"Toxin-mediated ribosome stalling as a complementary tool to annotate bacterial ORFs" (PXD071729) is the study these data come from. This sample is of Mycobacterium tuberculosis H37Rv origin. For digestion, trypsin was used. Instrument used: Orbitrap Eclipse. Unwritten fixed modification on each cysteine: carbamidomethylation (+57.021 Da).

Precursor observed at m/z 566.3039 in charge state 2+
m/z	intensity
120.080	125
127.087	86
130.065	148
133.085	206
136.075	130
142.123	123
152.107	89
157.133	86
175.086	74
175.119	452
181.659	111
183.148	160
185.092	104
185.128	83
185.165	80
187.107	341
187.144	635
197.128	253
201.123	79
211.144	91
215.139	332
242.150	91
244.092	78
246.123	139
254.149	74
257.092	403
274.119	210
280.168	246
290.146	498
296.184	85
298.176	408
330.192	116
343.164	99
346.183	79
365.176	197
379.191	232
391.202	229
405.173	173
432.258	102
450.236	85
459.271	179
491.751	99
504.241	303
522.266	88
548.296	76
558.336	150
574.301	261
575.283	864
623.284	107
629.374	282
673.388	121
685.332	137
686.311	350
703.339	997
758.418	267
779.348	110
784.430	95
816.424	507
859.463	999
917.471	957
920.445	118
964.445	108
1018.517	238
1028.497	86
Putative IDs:
1. LTTLQAVDDR | confident, 99%
Precursor mass error: +0.1 ppm; Matched intensity: 50%; Organism: Mycobacterium tuberculosis; Observed mass: 1130.593 Da; Order not fixed by the main ion series: none
Peak annotations:
120.080	125	none
127.087	86	none
130.065	148	none
133.085	206	none
136.075	130	none
142.123	123	none
152.107	89	none
157.133	86	none
175.086	74	none
175.119	452	y1
181.659	111	none
183.148	160	none
185.092	104	none
185.128	83	none
185.165	80	none
187.107	341	none
187.144	635	a2
197.128	253	b2-H2O
201.123	79	none
211.144	91	none
215.139	332	b2
242.150	91	int LQ
244.092	78	none
246.123	139	none
254.149	74	none
257.092	403	none
274.119	210	none
280.168	246	none
290.146	498	y2
296.184	85	none
298.176	408	b3-H2O
330.192	116	none
343.164	99	y6-H2O++
346.183	79	none
365.176	197	none
379.191	232	none
391.202	229	none
405.173	173	y3
432.258	102	none
450.236	85	y8-H2O++
459.271	179	none
491.751	99	none
504.241	303	y4
522.266	88	none
548.296	76	none
558.336	150	none
574.301	261	none
575.283	864	y5
623.284	107	none
629.374	282	none
673.388	121	none
685.332	137	y6-H2O
686.311	350	y6-NH3
703.339	997	y6
758.418	267	none
779.348	110	none
784.430	95	none
816.424	507	y7
859.463	999	none
917.471	957	y8
920.445	118	none
964.445	108	none
1018.517	238	y9
1028.497	86	none